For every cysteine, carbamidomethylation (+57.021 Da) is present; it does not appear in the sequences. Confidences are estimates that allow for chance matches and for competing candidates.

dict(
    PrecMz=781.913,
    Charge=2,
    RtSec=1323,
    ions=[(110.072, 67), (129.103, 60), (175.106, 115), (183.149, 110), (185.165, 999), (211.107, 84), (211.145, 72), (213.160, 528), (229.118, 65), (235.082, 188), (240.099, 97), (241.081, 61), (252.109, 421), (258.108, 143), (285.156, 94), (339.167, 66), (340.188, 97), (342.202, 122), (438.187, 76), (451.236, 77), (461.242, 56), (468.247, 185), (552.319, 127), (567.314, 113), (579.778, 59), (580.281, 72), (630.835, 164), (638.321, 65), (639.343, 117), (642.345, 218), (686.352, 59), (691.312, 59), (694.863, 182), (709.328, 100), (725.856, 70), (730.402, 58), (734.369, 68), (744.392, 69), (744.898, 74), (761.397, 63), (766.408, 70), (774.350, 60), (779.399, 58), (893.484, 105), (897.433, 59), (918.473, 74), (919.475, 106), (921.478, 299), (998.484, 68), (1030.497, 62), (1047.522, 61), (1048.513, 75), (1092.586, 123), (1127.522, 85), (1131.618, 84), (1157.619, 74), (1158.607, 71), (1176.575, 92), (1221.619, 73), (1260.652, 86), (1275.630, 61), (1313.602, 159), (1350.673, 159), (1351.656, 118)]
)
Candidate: LVEEGKQHPIEQVG
Certainty: almost certain, 99%
Calculated mass: 1561.8100 Da | Share of listed intensity explained: 63% | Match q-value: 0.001 | Precursor neutral mass: 1561.811 Da | Residues the ladder does not order: L1-V2, G5-Q7, P9-I10
Identified fragments: [(110.07, "imm H"), (175.11, "y2"), (183.15, "internal PI-CO"), (185.17, "a2"), (211.11, "internal VE-H2O"), (211.15, "internal PI"), (213.16, "b2"), (229.12, "internal VE"), (240.10, "internal EQ-H2O"), (258.11, "internal EQ"), (285.16, "y3-H2O"), (340.19, "internal PIE"), (342.20, "b3"), (461.24, "b8 2+"), (468.25, "internal PIEQ"), (567.31, "internal PIEQV"), (630.84, "b11 2+"), (639.34, "b6-NH3"), (642.35, "y6"), (686.35, "b12-NH3 2+"), (694.86, "b12 2+"), (744.39, "b13 2+"), (744.90, "b13 2+ 13C"), (761.40, "y7-H2O"), (766.41, "b7-H2O"), (779.40, "y7"), (893.48, "a8"), (921.48, "b8"), (1092.59, "y10"), (1131.62, "b10"), (1221.62, "y11"), (1260.65, "b11"), (1350.67, "y12")]

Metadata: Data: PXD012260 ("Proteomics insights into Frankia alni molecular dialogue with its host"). Derived from Frankia alni ACN14a. Recorded for this sample: strain: ACN14a. Digestion: trypsin. Note that the instrument was Q Exactive.